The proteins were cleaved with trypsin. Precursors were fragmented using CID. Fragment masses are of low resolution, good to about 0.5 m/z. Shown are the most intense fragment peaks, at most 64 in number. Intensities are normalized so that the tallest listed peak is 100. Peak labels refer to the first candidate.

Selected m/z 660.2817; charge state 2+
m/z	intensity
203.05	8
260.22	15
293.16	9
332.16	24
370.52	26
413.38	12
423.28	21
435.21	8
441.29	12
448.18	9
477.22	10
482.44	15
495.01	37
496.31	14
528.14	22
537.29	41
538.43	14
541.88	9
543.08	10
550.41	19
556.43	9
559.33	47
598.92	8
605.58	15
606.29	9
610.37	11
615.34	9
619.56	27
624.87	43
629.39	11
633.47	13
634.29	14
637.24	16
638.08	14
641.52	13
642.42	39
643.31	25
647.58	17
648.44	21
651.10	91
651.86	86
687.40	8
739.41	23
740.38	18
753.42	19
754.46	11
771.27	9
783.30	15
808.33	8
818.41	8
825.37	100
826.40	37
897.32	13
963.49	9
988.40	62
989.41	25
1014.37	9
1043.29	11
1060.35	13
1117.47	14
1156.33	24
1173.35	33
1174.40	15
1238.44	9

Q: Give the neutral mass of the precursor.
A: That works out to 1318.549 Da: (m/z − 1.00728) × 2.

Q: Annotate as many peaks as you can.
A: 203.05 [b2+]; 260.22 [y2+]; 332.16 [b3+]; 413.38 [y6++]; 423.28 [y3+]; 477.22 [b4-H2O+]; 495.01 [b4+ or y7++]; 537.29 [y4+]; 538.43 [y4+ 13C]; 559.33 [y8++]; 637.24 [b5-H2O+]; 651.10 [prec-H2O++]; 783.30 [b6+]; 808.33 [y6-NH3+]; 825.37 [y6+]; 826.40 [y6+ 13C]; 897.32 [b7+]; 988.40 [y7+]; 989.41 [y7+ 13C]; 1043.29 [b8-NH3+]; 1060.35 [b8+]; 1117.47 [y8+]; 1156.33 [b9-NH3+]; 1173.35 [b9+]; 1174.40 [b9+ 13C]

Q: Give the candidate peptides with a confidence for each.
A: SDEYC(cam)QNYIK (99%)

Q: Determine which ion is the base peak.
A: It is y6+ at m/z 825.37: the last 6 residues (CQNYIK), charge 1+.

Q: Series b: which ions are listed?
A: b2, b3, b6, b7, b8 and b9.

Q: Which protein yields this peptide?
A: Sema domain-containing protein (A0A8W8HS29), residues 110 to 119.